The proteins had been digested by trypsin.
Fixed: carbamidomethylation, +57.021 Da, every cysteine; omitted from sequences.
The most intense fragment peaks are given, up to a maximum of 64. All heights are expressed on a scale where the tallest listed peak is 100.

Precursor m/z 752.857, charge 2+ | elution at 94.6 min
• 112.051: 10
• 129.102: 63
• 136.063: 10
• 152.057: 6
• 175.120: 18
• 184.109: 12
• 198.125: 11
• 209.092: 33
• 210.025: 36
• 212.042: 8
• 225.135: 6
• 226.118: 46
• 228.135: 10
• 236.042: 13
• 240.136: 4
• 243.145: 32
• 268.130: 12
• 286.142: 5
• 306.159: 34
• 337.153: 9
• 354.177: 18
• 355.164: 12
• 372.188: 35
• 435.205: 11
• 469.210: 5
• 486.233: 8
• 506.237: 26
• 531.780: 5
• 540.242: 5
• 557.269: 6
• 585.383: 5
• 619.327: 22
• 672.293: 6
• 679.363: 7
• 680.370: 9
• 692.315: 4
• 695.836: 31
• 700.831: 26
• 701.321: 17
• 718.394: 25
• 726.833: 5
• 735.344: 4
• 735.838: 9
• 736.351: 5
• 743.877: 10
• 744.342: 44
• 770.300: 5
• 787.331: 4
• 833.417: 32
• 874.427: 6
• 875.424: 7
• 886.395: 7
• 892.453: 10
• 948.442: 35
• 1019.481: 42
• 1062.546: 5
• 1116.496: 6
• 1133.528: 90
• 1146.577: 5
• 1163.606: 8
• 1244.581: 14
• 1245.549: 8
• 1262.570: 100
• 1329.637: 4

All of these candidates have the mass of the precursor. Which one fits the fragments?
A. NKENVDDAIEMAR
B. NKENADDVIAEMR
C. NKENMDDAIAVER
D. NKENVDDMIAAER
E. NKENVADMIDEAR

Option: B; peptide: NKENADDVIAEMR. Count of matched b and y ions: 11 for A, 19 for B, 8 for C, 8 for D and 8 for E.

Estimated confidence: confident
Ion assignments: y1 at 175.120 | b2-H2O at 225.135 | b2-NH3 at 226.118 | b2 at 243.145 | y2 at 306.159 | b3-H2O at 354.177 | b3-NH3 at 355.164 | b3 at 372.188 | y3 at 435.205 | b4-NH3 at 469.210 | b4 at 486.233 | y4 at 506.237 | b5-NH3 at 540.242 | b5 at 557.269 | y5 at 619.327 | b6 at 672.293 | y12++ at 695.836 | y6 at 718.394 | precursor-NH3++ at 744.342 | b7-NH3 at 770.300 | b7 at 787.331 | y7 at 833.417 | b8 at 886.395 | y8 at 948.442 | y9 at 1019.481 | y10-NH3 at 1116.496 | y10 at 1133.528 | y11-H2O at 1244.581 | y11-NH3 at 1245.549 | y11 at 1262.570